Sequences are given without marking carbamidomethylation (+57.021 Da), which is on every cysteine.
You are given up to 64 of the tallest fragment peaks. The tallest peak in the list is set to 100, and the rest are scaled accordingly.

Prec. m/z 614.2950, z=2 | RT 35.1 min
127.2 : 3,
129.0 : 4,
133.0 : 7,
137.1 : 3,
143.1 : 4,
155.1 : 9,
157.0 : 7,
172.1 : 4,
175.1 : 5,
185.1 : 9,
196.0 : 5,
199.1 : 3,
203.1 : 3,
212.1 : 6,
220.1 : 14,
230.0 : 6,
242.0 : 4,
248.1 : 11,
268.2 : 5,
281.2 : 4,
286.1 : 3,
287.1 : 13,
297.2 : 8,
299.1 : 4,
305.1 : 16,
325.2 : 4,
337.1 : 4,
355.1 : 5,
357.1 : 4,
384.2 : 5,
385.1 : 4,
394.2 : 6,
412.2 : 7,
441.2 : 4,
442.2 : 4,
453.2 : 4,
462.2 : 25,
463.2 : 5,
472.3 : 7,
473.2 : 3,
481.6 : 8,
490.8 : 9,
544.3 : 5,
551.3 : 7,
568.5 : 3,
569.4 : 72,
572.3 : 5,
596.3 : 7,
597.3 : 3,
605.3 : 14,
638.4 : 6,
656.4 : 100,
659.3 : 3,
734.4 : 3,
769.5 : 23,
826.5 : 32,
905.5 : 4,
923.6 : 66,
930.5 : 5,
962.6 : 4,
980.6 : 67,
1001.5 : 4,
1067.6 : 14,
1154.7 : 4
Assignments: 185.1: y1, 472.3: y4, 569.4: y5, 656.4: y6, 769.5: y7, 826.5: y8, 923.6: y9, 462.2: y9 2+, 980.6: y10, 490.8: y10 2+, 1067.6: y11, 248.1: b2, 305.1: b3, 572.3: b6, 659.3: b7, 551.3: y5-H2O, 638.4: y6-H2O, 905.5: y9-H2O, 962.6: y10-H2O, 230.0: b2-H2O, 287.1: b3-H2O, 384.2: b4-H2O, 441.2: b5-H2O, 133.0: a1, 220.1: a2, 544.3: a6, 605.3: parent-H2O 2+
Peptide call: CSGPGLSPGMVR[+10.0083] (secure)
Modified residues: a heavy SILAC label on R12
Chemical formula: C43[13C]6H84N12[15N]4O16S2
Monoisotopic mass: 1226.5775 Da
Error: -1.7 ppm
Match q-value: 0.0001
Protein: Filamin-A (FLNA, P21333)
Taxon: Homo sapiens
Precursor neutral mass: 1226.575 Da
Residues the ladder does not order: G9-V11

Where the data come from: organism=Homo sapiens. Proteins were cut into peptides with trypsin. The instrument was Orbitrap Ascend, and the fragmentation method was HCD. The fragment scans are low resolution (about ±0.5 m/z).